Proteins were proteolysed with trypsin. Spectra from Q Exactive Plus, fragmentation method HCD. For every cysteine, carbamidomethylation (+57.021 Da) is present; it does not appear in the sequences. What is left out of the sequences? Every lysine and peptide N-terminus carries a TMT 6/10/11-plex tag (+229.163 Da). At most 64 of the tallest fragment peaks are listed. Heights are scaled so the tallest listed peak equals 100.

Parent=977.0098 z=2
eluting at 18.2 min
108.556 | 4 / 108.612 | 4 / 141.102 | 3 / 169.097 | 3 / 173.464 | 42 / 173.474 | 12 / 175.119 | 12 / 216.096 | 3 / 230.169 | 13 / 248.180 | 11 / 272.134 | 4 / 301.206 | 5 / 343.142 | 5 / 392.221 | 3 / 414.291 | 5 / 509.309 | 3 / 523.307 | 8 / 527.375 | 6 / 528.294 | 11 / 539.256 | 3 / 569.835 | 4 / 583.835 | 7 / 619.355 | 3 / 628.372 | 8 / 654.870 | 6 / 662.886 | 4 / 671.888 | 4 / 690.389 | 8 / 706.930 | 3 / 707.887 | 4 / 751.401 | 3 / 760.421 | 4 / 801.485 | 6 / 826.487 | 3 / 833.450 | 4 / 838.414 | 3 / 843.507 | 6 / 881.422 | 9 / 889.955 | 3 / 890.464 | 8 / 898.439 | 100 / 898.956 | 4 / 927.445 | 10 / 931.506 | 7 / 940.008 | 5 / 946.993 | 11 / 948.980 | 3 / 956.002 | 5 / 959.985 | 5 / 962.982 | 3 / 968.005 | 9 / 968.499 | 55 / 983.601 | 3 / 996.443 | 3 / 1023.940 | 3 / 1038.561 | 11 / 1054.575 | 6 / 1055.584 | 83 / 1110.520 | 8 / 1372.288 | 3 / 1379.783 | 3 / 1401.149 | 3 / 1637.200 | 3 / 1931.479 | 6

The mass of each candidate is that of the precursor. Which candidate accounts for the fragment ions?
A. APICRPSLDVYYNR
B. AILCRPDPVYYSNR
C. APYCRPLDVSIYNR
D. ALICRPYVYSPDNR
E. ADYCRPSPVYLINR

Option B: AILCRPDPVYYSNR.

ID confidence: 98%
Peak identities: 175.119 y1, 230.169 tag ion, 272.134 y2-NH3, 301.206 b1, 414.291 b2, 527.375 b3, 528.294 b7++, 539.256 y4, 707.887 b10++, 826.487 b5-NH3, 843.507 b5, 889.955 b13++, 898.439 y7, 968.005 prec-H2O++, 968.499 prec-NH3++, 996.443 y8-NH3, 1038.561 b7-NH3, 1055.584 b7, 1110.520 y9